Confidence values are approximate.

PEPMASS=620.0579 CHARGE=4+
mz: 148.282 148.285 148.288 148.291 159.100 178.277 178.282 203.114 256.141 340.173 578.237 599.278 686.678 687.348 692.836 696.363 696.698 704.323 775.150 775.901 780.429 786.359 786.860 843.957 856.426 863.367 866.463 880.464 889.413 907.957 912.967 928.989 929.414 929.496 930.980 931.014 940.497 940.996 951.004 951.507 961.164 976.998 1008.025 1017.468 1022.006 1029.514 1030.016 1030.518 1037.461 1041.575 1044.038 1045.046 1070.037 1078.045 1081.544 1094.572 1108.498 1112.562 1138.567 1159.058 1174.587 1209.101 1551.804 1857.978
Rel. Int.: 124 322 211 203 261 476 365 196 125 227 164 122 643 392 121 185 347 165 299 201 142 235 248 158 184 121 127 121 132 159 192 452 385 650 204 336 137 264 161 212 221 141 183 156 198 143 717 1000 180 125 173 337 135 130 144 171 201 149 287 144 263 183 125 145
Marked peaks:
- 578.237: z5+
- 863.367: z8+
- 692.836: z13++
- 856.426: z16++
- 912.967: z17++
- 976.998: z18++
- 1070.037: z19++
- 1138.567: z20++
- 203.114: c2+
- 340.173: c3+
- 866.463: c7+
- 1094.572: c9+
- 843.957: c15++
- 951.004: c17++
- 1008.025: c18++
- 1081.544: c19++
- 1174.587: c21++
- 951.507: c17++ iso1
Candidates:
#1 QGHWQIVDLLLTHGADVNM[+15.9949]ADK - almost certain, 99%
Modifications: oxidation on M19; Molecular formula: C108H169N31O34S; Monoisotopic mass: 2476.2169 Da; Backbone bonds with an ion: 13 of 21; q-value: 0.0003; Source protein: Protein TANC2 (Tanc2, A2A690)

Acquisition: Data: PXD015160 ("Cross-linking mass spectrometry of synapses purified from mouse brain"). The specimen is from Mus musculus. Protein cleavage by trypsin. Data were collected with ETD fragmentation on LTQ Orbitrap.